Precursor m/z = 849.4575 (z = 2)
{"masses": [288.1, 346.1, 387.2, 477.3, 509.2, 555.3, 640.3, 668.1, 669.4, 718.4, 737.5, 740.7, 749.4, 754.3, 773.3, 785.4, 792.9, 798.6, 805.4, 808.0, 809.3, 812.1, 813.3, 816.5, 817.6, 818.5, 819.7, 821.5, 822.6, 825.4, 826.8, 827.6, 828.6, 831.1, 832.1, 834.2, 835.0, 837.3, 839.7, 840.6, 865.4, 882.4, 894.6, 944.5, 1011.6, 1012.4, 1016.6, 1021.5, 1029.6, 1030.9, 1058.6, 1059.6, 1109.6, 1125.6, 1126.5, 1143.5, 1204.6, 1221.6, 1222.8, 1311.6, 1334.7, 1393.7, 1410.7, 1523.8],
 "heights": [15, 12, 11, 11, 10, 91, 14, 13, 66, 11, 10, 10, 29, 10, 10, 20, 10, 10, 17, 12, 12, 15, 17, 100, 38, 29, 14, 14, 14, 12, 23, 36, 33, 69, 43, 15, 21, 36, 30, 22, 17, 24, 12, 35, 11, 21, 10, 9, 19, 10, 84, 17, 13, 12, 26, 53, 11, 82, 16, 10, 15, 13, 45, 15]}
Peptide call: ISYLYNQFNPAVLR, probability 99%
Modified residues: none | Formula: C80H120N20O21 | Theoretical neutral mass: 1696.8937 Da | Matched intensity: 61% | Backbone bonds with an ion: 12 of 13 | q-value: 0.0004 | Protein match: Phosphoenolpyruvate-protein phosphotransferase (ptsI, Q183J1) | Organism: Clostridioides difficile | Precursor neutral mass: 1696.900 Da | Stretches of unproven order: P10-A11
Fragment annotation: 288.1 (y2), 346.1 (b3-H2O), 387.2 (y3), 477.3 (b4), 555.3 (y5), 640.3 (b5), 668.1 (y11²⁺), 669.4 (y6), 737.5 (b6-NH3), 749.4 (y12²⁺), 754.3 (b6), 792.9 (y13²⁺), 816.5 (y7), 817.6 (y7 isotope), 865.4 (b7-NH3), 882.4 (b7), 944.5 (y8), 1011.6 (b8-H2O), 1012.4 (b8-NH3), 1029.6 (b8), 1058.6 (y9), 1059.6 (y9 isotope), 1125.6 (b9-H2O), 1126.5 (b9-NH3), 1143.5 (b9), 1204.6 (y10-NH3), 1221.6 (y10), 1222.8 (y10 isotope), 1311.6 (b11), 1334.7 (y11), 1393.7 (b12-NH3), 1410.7 (b12), 1523.8 (b13)

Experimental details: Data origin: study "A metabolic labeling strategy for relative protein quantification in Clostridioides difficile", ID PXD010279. Taxonomy: Clostridioides difficile 630. Peptides were produced with trypsin as the protease. Instrument = LTQ Orbitrap Velos; fragmentation = CID. Fragment masses are of low resolution, good to about 0.5 m/z.